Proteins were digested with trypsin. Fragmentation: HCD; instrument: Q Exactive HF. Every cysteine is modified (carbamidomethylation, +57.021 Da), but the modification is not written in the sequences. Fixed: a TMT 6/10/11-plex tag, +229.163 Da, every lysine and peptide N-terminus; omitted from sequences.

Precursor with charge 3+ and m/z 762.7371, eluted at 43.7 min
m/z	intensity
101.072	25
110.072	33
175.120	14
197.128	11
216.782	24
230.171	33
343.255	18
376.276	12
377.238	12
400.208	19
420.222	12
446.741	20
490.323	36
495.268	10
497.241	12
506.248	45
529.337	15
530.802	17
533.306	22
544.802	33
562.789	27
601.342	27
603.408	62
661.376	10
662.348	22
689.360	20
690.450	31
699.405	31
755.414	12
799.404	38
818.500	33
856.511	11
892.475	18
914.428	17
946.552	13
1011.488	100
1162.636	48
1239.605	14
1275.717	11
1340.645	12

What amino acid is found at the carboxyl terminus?
That is arginine (R).

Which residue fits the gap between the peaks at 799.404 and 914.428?
The interval measures 115.024 and matches aspartate (D), residue mass 115.027.

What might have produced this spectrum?
FLLSQQTDLPDHELSSAR, 0.99

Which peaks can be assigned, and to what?
y1	175.12
y4	420.22
y5	533.31
y6	662.35
y7	799.40
y7++	400.21
y8	914.43
y9	1011.49
y9++	506.25
y10++	562.79
y11	1239.61
y12	1340.65
b1	377.24
b2	490.32
b3	603.41
b5	818.50
b6	946.55
b8	1162.64
b9	1275.72
y9-H2O++	497.24
imm Q	101.07
imm H	110.07
intact tag	230.17

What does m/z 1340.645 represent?
The identity of the m/z 1340.645 peak is y12: the last 12 residues (TDLPDHELSSAR), charge 1+.

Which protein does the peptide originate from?
Ribosome quality control complex subunit TCF25 (Tcf25, A0A8I6ASZ5), residues 417 to 434; the same sequence is also encoded elsewhere (other genes: 1).